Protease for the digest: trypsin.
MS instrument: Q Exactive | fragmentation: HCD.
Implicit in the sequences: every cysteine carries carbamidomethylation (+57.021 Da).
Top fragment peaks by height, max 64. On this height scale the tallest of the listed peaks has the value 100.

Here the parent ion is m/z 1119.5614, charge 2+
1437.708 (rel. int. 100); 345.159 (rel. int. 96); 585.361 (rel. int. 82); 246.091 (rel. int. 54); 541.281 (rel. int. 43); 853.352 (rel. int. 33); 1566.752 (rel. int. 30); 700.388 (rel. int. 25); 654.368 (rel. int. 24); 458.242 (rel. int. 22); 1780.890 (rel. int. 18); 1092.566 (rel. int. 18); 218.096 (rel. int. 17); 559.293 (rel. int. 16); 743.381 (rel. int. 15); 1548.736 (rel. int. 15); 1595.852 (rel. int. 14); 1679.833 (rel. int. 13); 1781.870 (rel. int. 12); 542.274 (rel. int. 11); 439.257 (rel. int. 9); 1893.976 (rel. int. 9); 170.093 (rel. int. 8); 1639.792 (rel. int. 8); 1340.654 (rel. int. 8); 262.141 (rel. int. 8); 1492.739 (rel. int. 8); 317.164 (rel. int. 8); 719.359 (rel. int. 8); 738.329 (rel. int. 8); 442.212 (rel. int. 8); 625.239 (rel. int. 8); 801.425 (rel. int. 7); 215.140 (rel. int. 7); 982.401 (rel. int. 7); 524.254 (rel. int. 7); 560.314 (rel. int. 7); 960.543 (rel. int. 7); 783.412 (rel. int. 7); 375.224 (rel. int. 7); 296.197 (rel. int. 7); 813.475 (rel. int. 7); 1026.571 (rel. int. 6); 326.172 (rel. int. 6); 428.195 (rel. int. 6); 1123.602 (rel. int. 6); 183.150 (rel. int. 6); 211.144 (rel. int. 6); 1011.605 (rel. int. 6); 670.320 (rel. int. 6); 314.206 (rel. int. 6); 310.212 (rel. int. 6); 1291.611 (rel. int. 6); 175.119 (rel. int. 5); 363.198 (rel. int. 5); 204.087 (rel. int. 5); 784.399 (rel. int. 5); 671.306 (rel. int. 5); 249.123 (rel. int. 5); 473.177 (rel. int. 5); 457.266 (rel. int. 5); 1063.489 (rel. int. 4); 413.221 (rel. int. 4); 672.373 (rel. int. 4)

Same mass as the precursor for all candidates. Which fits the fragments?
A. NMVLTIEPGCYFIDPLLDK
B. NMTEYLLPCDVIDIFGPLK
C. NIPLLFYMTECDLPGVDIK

A; NMVLTIEPGCYFIDPLLDK.

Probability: 0.99
Ion assignments:
183.150: internal PL-CO
211.144: internal PL
215.140: internal LT
218.096: a2
246.091: b2
262.141: y2
296.197: internal VLT-H2O
314.206: internal VLT
317.164: a3
326.172: internal IDP
345.159: b3
375.224: y3
439.257: internal IDPL
457.266: internal LTIE
458.242: b4
541.281: b5-H2O
559.293: b5
585.361: y5
654.368: b6-H2O
672.373: b6
700.388: y6
719.359: y12²⁺
738.329: internal PGCYFI
783.412: b7-H2O
784.399: b7-NH3
801.425: b7
813.475: y7
960.543: y8
1123.602: y9
1340.654: y11
1437.708: y12
1548.736: y13-H2O
1566.752: y13
1679.833: y14
1780.890: y15
1893.976: y16